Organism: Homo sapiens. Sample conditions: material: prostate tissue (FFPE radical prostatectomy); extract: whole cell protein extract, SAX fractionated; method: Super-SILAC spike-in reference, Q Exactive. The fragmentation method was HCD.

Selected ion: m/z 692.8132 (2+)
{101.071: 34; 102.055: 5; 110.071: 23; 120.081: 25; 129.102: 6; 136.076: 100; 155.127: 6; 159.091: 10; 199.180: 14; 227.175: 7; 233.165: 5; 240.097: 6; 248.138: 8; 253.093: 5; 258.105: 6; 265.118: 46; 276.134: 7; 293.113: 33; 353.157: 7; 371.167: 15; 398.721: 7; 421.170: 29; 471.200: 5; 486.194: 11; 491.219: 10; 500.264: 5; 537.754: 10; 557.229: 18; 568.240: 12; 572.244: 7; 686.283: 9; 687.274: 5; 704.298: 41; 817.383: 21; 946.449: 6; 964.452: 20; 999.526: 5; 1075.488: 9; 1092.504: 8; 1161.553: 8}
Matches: {"YEQFIFADHTN": 0.99}
Modified residues: none
Monoisotopic mass: 1383.6095 Da
Cleavages seen: 7 of 10
Protein match: Protein Niban 1 (NIBAN1, Q9BZQ8)
Residues: 523-533
Precursor neutral mass: 1383.612 Da
What each peak is: {"136.076": "immonium Y", "265.118": "a2", "704.298": "y6", "101.071": "immonium Q", "293.113": "b2", "421.170": "b3", "120.081": "immonium F", "110.071": "immonium H", "817.383": "y7", "964.452": "y8", "557.229": "y5", "371.167": "y3", "568.240": "b4", "486.194": "y4", "537.754": "y9-H2O++", "686.283": "y6-H2O", "1075.488": "y9-NH3", "1092.504": "y9", "248.138": "int. QF-CO", "353.157": "y3-H2O", "276.134": "int. QF", "946.449": "y8-H2O", "102.055": "immonium E", "687.274": "y6-NH3", "471.200": "int. FADH", "253.093": "int. DH"}